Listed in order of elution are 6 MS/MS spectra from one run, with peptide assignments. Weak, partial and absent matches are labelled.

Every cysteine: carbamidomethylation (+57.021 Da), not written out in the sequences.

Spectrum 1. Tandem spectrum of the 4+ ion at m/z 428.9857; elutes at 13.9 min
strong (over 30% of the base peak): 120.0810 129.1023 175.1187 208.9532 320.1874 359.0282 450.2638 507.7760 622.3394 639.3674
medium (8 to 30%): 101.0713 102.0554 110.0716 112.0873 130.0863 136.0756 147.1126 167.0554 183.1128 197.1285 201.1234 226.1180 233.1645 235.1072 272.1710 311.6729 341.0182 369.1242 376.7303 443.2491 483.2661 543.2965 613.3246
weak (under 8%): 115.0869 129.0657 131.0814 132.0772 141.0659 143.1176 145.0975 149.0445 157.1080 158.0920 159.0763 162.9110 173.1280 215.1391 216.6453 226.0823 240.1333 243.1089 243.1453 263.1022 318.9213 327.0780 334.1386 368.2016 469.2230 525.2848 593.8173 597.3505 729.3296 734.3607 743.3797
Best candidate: VKNQGTADFLPNRPR
Reliability: 99%
Formula: C74H121N25O22
Protein match: Lysyl oxidase homolog 1 (LOXL1, Q08397)
Ions assigned:
Q immonium: 101.0713
R-NH3 immonium: 112.0873
F immonium: 120.0810
int GT-CO: 131.0814
int GT-H2O: 141.0659
y1-H2O: 157.1080
y1-NH3: 158.0920
int GT: 159.0763
y1: 175.1187
int DF-CO: 235.1072
int NQ: 243.1089
int KN: 243.1453
int DF: 263.1022
y2: 272.1710
y5-NH3(2+): 311.6729
y5(2+): 320.1874
int ADF: 334.1386
int PNR: 368.2016
y6(2+): 376.7303
y7(2+): 450.2638
y8(2+): 507.7760
y4-NH3: 525.2848
y9(2+): 543.2965
y10(2+): 593.8173
y11-H2O(2+): 613.3246
y5: 639.3674
y13(2+): 743.3797

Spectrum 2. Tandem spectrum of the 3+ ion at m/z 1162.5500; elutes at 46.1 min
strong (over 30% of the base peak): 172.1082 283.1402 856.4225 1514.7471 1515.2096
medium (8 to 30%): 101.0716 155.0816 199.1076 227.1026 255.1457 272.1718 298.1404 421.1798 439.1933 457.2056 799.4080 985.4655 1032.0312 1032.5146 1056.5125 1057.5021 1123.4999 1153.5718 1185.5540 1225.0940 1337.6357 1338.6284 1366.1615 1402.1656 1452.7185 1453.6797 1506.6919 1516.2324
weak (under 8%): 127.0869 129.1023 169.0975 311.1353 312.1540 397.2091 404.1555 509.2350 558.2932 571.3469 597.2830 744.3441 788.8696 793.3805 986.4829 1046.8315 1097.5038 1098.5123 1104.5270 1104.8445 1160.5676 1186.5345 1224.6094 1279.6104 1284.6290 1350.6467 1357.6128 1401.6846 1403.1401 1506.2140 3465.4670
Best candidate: SSPGQPEAGPEGAQERPSQAAPAVEAEGPGSSQAPR selected as M+1
Reliability: 90%
Formula: C143H226N46O56
Protein match: Alpha-taxilin (TXLNA, P40222)
Ions assigned:
Q immonium: 101.0716
int PG-CO: 127.0869
int PG: 155.0816
int AP: 169.0975
y3(2+): 172.1082
int PE-CO: 199.1076
int PE: 227.1026
y2-NH3: 255.1457
y2: 272.1718
int PGQ: 283.1402
int PEA: 298.1404
b4-H2O: 311.1353
int PAVE: 397.2091
b5-H2O: 439.1933
b5: 457.2056
int PGQPE: 509.2350
y5: 558.2932
y8: 799.4080
y9: 856.4225
y10: 985.4655
y21(2+): 1032.0312
y11: 1056.5125
y23(2+): 1160.5676
y12: 1185.5540
y25(2+): 1224.6094
y13: 1284.6290
y27(2+): 1337.6357
y14-NH3: 1338.6284
y28(2+): 1366.1615
y29(2+): 1401.6846
y15: 1452.7185
y31-NH3(2+): 1506.2140
y16-NH3: 1506.6919
y31(2+): 1514.7471

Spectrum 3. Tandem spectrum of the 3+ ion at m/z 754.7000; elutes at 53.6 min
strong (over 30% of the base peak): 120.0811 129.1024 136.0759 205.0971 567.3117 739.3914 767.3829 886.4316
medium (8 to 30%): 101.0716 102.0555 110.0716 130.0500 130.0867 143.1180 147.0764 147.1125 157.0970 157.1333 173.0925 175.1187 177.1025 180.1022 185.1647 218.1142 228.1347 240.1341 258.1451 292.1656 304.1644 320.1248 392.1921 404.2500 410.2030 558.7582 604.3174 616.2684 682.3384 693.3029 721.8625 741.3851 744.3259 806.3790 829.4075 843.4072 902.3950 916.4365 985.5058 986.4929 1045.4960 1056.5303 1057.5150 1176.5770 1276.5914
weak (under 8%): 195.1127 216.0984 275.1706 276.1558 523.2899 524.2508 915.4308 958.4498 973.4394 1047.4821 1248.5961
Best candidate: FGVQSERQDSAAVGFDYKEK selected as M+1
Reliability: 90%
Formula: C99H149N27O34
Protein match: Src substrate cortactin (CTTN, Q14247)
Ions assigned:
Q immonium: 101.0716
E immonium: 102.0555
F immonium: 120.0811
y1-H2O: 129.1024
y1-NH3: 130.0867
Y immonium: 136.0759
y1: 147.1125
int GV: 157.0970
a2: 177.1025
b2: 205.0971
int QS: 216.0984
int VQ: 228.1347
y2-H2O: 258.1451
y2: 276.1558
int YK: 292.1656
b3: 304.1644
int GFD: 320.1248
y3: 404.2500
b9(2+): 524.2508
b10-H2O(2+): 558.7582
y4: 567.3117
y5: 682.3384
y6: 829.4075
y7: 886.4316
y16(2+): 915.4308
y8: 985.5058
b9: 1047.4821
y9: 1056.5303
y19(2+): 1057.5150
a12: 1248.5961
b12: 1276.5914

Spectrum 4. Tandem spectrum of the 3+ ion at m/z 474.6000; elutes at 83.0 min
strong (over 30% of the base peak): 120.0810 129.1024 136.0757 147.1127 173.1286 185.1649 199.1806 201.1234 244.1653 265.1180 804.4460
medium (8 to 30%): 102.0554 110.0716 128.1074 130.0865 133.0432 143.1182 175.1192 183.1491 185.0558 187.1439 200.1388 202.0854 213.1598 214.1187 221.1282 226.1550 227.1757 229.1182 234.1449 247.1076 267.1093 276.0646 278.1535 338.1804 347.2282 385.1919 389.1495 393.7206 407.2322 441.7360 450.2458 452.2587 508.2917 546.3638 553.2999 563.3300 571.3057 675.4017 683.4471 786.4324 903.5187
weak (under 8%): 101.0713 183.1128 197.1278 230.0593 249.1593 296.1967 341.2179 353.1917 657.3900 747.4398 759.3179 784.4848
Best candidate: EYILVEEAKLSK
Reliability: 99%
Formula: C65H108N14O21
Protein match: Prolyl 4-hydroxylase subunit alpha-2 (P4HA2, O15460)
Ions assigned:
a1: 102.0554
y1-H2O: 129.1024
y1-NH3: 130.0865
Y immonium: 136.0757
y1: 147.1127
y2: 234.1449
a2: 265.1180
y3: 347.2282
y7-H2O(2+): 393.7206
y8(2+): 452.2587
y5: 546.3638
y6-H2O: 657.3900
y6: 675.4017
y7-H2O: 786.4324
y7: 804.4460
y8: 903.5187

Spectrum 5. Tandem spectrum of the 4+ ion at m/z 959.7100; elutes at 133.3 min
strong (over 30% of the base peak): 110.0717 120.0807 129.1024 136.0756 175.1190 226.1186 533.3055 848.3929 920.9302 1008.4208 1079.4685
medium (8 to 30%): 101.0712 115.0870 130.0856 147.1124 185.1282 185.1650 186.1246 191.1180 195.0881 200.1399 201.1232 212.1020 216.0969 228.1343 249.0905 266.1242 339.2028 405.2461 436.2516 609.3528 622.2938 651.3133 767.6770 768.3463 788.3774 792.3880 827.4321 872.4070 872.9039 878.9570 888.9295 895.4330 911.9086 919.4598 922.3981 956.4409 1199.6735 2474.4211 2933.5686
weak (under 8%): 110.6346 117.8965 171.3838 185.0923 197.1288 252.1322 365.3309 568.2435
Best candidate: AFPQLGGRPGPEGEGSLESQPPPLQTQACPESSCLR selected as M+1
Reliability: 55%
Ions assigned:
Q immonium: 101.0712
F immonium: 120.0807
y1: 175.1190
a2: 191.1180
int LGG: 228.1343
int PGP: 252.1322
int PQL: 339.2028
int PPPL: 405.2461
int PPLQ: 436.2516
int PPPLQ: 533.3055
y5: 622.2938
y7: 848.3929
y15(2+): 872.4070
y15(2+) 13C: 872.9039
y16(2+): 920.9302
y8: 1008.4208
y9: 1079.4685

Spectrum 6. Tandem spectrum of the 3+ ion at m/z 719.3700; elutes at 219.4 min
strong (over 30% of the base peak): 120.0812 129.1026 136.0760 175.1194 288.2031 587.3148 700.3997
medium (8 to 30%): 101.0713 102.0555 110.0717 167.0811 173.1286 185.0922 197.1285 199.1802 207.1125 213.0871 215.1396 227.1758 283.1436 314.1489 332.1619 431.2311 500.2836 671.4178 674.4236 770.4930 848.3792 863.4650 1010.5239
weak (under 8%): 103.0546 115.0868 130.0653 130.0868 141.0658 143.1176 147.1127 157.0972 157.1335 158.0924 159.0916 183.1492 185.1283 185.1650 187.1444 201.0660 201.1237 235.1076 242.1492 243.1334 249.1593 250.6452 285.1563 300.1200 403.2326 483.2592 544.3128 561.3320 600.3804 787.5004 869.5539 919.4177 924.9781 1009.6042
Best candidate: LLPSFVSSEN[Deamidated]AFYLSPDIR
Reliability: 95%
Formula: C100H150N22O31
Protein match: Collagen alpha-3(VI) chain (COL6A3, P12111)
Ions assigned:
E immonium: 102.0555
F immonium: 120.0812
Y immonium: 136.0760
int PS-CO: 157.0972
y1-NH3: 158.0924
int PS-H2O: 167.0811
int LS-CO: 173.1286
y1: 175.1194
int PS: 185.0922
a2: 199.1802
int LS: 201.1237
int SF-CO: 207.1125
int PD: 213.0871
b2: 227.1758
int SF: 235.1076
y4(2+): 250.6452
y5-H2O(2+): 285.1563
y2: 288.2031
int SPD: 300.1200
int PSF-H2O: 314.1489
int PSF: 332.1619
y3: 403.2326
int PSFV: 431.2311
y4-NH3: 483.2592
y4: 500.2836
y5: 587.3148
y6: 700.3997
y7: 863.4650
y8: 1010.5239

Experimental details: Sample: Homo sapiens. Digestion of the proteins employed trypsin. Fragmentation technique: HCD.